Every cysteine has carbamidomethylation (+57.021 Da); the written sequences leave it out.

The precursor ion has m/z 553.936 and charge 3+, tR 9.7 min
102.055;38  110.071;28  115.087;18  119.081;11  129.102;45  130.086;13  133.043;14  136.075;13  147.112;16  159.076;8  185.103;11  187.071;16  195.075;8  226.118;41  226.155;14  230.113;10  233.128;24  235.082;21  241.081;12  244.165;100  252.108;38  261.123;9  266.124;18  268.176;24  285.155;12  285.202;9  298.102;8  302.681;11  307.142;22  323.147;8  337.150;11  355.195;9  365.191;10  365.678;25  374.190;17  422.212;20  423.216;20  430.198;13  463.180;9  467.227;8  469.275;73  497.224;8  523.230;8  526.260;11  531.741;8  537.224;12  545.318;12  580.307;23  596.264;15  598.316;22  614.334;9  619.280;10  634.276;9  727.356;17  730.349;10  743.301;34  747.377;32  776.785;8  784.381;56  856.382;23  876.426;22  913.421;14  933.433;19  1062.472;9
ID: KRPYSDEGEEPQPK (near certain)
Molecular formula: C71H110N20O26
Calculated monoisotopic mass: 1658.7900 Da
Bonds covered: 9 of 13
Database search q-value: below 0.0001
Assignments:
102.06  E immonium
129.10  y1-H2O
130.09  y1-NH3
136.08  Y immonium
147.11  y1
159.08  internal EG-CO
187.07  internal EG
226.12  internal PQ
226.16  y2-H2O
233.13  internal PY-CO
244.17  y2
261.12  internal PY
268.18  b2-NH3
285.20  b2
355.20  y3-NH3
365.19  b6-H2O²⁺
365.68  b6-NH3²⁺
374.19  b6²⁺
430.20  b7-NH3²⁺
463.18  internal PYSD
467.23  b8²⁺
469.28  y4
523.23  b9-NH3²⁺
531.74  b9²⁺
545.32  b4
580.31  y5-H2O
596.26  b10²⁺
598.32  y5
614.33  b5-H2O
727.36  y6
730.35  b6-NH3
747.38  b6
784.38  y7
876.43  b7
913.42  y8
933.43  b8
1062.47  b9

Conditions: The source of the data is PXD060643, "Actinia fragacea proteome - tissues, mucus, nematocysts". Species of origin: Actinia fragacea. Sample details: material: nematocysts; extract: SDT buffer protein extract, trypsin digest. The proteins were cleaved with trypsin. The measurements were made on Q Exactive HF.